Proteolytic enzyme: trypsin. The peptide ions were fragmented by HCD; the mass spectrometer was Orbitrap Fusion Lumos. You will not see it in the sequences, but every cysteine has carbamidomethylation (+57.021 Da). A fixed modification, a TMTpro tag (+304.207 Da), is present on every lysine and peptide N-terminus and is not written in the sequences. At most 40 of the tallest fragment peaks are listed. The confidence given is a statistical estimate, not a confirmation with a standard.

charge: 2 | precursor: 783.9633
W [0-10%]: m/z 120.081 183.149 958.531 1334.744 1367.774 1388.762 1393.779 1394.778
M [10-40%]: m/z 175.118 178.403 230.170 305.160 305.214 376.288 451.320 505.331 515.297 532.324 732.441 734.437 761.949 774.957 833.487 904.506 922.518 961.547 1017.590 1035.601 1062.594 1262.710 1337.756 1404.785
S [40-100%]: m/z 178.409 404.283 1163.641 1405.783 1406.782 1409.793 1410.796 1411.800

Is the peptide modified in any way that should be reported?
No, nothing to report.

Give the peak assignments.
175.12	y1 +R
532.32	y4 +PLF
732.44	y6 +SL
833.49	y7 +T
961.55	y8 +Q
1062.59	y9 +T
1163.64	y10 +T
404.28	b1 +V
505.33	b2 +T
734.44	b4 +TQ
922.52	b6 +TS
1035.60	b7 +L
305.16	y2-NH3
515.30	y4-NH3
904.51	b6-H2O
1017.59	b7-H2O
376.29	a1
774.96	precursor-H2O++
120.08	F immonium
305.21	tag ion

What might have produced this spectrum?
VTTQTSLPLFR (99%)

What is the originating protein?
Sorting nexin-1 (SNX1, Q13596), residues 167 to 177.

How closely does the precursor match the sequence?
The mass error is +1.2 ppm, as the calculated m/z is 783.9624.

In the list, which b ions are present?
b1, b2, b4, b6 and b7.

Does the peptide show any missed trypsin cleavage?
None.